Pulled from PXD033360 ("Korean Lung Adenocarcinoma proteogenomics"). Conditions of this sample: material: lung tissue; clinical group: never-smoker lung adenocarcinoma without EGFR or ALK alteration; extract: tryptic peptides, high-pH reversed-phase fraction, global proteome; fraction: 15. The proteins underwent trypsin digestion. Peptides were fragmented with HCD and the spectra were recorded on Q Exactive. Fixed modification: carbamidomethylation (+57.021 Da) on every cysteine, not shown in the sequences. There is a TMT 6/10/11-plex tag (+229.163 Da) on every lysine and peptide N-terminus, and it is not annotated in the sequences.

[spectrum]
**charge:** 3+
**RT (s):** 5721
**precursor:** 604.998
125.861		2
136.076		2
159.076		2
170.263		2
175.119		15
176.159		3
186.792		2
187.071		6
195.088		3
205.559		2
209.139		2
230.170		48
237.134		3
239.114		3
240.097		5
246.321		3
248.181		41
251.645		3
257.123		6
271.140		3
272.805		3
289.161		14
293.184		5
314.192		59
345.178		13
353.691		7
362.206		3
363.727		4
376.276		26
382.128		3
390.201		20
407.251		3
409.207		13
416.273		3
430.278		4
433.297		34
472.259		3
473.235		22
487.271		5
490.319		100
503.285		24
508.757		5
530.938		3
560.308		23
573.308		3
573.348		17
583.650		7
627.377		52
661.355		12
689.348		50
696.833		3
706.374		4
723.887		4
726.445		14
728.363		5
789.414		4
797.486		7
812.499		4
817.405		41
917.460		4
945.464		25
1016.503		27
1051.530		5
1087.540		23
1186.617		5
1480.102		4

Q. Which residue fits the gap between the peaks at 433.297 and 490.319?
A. A gap of 57.022 fits glycine (G), residue mass 57.021.

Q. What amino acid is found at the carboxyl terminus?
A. That is lysine (K).

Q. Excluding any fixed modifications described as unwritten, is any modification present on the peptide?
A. No, none to report.

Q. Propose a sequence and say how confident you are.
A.
  CLGEQQAAVHGGK (0.99)

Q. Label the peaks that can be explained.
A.
  159.076 internal GE-CO
  187.071 internal GE
  195.088 internal HG
  209.139 internal VH-CO
  230.170 cleaved tag
  237.134 internal VH
  257.123 internal QQ
  271.140 internal QAA
  314.192 y4++
  362.206 a1
  363.727 y5++
  376.276 y1
  390.201 b1
  416.273 y2-NH3
  433.297 y2
  490.319 y3
  503.285 b2
  560.308 b3
  627.377 y4
  661.355 a4
  689.348 b4
  726.445 y5
  789.414 a5
  797.486 y6
  817.405 b5
  945.464 b6
  1016.503 b7
  1087.540 b8
  1186.617 b9

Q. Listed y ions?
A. y1, y2, y3, y4, y5 and y6.

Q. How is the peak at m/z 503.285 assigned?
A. At m/z 503.285 the ion is b2, which denotes the first 2 residues (CL), charge 1+.